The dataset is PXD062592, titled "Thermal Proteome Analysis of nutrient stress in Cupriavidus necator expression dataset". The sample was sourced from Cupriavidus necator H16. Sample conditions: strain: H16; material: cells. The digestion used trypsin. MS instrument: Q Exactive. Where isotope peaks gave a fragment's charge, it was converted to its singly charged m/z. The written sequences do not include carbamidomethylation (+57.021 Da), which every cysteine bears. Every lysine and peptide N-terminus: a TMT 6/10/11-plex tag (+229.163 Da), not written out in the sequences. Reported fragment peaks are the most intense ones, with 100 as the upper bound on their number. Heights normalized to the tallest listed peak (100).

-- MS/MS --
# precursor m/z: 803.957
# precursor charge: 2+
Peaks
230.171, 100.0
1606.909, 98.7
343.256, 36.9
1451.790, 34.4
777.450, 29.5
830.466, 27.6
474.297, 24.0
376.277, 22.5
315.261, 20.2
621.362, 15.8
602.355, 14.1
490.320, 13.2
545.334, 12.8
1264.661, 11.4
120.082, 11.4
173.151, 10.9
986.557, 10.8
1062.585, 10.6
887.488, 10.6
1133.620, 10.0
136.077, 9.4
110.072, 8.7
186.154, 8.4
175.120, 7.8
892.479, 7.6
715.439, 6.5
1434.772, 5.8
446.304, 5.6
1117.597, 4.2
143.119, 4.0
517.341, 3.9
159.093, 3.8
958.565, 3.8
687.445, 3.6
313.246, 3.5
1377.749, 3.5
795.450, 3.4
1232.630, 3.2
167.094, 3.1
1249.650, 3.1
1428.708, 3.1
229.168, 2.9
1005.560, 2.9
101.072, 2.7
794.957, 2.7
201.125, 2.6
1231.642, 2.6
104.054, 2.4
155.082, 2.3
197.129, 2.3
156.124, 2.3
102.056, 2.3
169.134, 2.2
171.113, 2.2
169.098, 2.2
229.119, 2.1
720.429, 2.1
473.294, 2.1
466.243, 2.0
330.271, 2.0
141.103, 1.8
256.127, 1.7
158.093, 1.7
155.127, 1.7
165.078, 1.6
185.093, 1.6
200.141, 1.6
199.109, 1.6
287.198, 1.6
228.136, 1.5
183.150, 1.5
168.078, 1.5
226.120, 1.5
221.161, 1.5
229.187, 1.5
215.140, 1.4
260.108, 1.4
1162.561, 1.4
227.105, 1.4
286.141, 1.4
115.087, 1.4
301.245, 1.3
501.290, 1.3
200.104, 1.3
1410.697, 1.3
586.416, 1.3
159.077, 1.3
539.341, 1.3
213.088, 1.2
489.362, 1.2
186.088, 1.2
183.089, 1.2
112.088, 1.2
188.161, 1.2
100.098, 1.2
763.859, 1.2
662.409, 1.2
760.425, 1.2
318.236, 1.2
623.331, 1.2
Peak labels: 376.277: y1 +K, 490.320: y2 +N, 621.362: y3 +M, 720.429: y4 +V, 777.450: y5 +G, 892.479: y6 +D, 1005.560: y7 +L, 1062.585: y8 +G, 1133.620: y9 +A, 1264.661: y10 +M, 343.256: b1 +L, 474.297: b2 +M, 545.334: b3 +A, 602.355: b4 +G, 715.439: b5 +L, 830.466: b6 +D, 887.488: b7 +G, 986.557: b8 +V, 1117.597: b9 +M, 1231.642: b10 +N, 473.294: y2-NH3, 760.425: y5-NH3, 315.261: a1, 446.304: a2, 517.341: a3, 687.445: a5, 958.565: a8, 794.957: parent-H2O 2+, 795.450: parent-NH3 2+, 1606.909: parent, 143.119: internal GL-CO, 171.113: internal GL, 201.125: internal LD-CO, 229.119: internal LD, 260.108: internal MAG, 286.141: internal GLD, 104.054: immonium M, 230.171: cleaved tag
Proposed peptide: LMAGLDGVMNK
P(correct): 0.99
Mods: only the fixed ones
Formula: C64[13C]8H125N15[15N]2O19S2
Calculated monoisotopic mass: 1605.8988 Da
Bonds covered: 10 of 10
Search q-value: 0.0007
Protein match: Glutamine synthetase (glnA1, Q0K990)
Residues: 378-388
Termini: one end was not made by the enzyme
Residues whose order the peaks leave open: none